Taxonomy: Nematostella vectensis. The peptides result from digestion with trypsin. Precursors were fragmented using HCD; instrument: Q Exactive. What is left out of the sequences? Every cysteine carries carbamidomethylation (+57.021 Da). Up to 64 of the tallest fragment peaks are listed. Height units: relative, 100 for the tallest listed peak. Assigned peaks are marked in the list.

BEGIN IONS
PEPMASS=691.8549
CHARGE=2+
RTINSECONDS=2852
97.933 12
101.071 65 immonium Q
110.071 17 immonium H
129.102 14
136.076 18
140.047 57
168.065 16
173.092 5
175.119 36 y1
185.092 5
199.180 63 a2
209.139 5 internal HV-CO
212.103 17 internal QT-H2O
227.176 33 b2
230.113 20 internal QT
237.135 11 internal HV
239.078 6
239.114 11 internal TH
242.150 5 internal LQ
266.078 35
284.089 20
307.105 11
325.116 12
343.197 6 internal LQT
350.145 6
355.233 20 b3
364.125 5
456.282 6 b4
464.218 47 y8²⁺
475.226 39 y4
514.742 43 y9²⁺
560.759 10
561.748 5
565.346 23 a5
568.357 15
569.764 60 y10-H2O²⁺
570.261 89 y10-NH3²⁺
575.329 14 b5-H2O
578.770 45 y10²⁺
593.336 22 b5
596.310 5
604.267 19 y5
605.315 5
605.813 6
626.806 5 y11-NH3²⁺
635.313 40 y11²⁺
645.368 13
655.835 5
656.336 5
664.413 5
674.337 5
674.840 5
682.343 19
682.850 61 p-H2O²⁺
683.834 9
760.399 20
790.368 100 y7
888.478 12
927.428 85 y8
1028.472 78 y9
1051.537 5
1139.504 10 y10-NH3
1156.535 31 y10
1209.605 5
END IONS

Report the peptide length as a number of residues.
The peptide has 12 residues.

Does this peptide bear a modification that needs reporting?
No modifications to list.

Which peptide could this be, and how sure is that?
1) LLQTHVSEGNER, 0.99

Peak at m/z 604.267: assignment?
The ion observed at m/z 604.267 is y5. It represents the last 5 residues (EGNER), charge 1+.

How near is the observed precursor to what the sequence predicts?
That is an error of +0.2 ppm, since the calculated m/z is 691.8548.